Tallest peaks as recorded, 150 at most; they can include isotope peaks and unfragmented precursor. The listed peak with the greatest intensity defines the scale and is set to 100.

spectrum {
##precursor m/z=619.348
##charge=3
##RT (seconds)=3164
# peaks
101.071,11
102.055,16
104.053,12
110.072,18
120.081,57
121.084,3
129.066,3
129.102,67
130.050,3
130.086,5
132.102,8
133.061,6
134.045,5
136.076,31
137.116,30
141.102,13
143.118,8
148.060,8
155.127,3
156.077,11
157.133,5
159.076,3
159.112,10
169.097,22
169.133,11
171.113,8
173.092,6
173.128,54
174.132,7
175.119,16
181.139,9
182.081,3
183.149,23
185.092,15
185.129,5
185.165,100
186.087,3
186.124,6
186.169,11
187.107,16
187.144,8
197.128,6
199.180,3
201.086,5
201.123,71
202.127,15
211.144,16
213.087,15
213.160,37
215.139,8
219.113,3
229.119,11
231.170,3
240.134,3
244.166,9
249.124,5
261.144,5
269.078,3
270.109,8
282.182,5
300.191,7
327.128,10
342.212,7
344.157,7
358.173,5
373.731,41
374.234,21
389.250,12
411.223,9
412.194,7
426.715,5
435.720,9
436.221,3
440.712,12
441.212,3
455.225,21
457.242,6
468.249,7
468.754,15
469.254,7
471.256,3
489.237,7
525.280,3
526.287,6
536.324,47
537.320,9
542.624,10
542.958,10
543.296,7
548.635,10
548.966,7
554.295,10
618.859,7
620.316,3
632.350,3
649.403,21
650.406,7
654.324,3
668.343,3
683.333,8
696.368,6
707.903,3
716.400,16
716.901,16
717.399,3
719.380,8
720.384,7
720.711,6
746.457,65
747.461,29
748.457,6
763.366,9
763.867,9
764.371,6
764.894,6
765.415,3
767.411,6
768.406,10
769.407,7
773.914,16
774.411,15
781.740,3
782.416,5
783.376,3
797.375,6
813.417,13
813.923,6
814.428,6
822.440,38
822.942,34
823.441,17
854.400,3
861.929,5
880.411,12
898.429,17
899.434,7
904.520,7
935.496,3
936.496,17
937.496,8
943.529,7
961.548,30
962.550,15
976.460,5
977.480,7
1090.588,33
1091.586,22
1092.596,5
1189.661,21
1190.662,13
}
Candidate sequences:
1. LVPDGGKVEGGTPLFTLR: 99%
Elemental formula: C84H138N22O25
Monoisotopic mass: 1855.0203 Da
Observed mass: 1855.022 Da
Residues the ladder does not order: L1-V2, G5-K7, G11-T12, T16-L17
Ions assigned:
185.165	a2
746.457	y6
120.081	imm(F)
536.324	y4
373.731	y6++
822.440	y16++
213.160	b2
822.942	y16++ M+1
1090.588	y10
961.548	y9
747.461	y6 M+1
1091.586	y10 M+1
455.225	int. PDGGK
374.234	y6++ M+1
649.403	y5
1189.661	y11
823.441	y16++ M+2
716.901	y14++ M+1
175.119	y1
773.914	y15++
102.055	imm(E)
716.400	y14++
962.550	y9 M+1
774.411	y15++ M+1
1190.662	y11 M+1
389.250	y3
186.169	a2 M+1
327.128	int. PDGG
554.295	int. PDGGKV
270.109	int. PDG
342.212	int. GGKV
943.529	y9-H2O
650.406	y5 M+1
904.520	y8
468.249	b10-NH3++
186.124	y3-H2O++
1092.596	y10 M+2
358.173	int. DGGK
121.084	imm(F) M+1
717.399	y14++ M+2

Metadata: Species of origin: Homo sapiens. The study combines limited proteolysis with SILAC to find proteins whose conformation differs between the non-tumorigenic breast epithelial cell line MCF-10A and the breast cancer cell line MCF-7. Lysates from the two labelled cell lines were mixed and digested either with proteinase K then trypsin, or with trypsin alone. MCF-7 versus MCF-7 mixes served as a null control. Fragmented by HCD.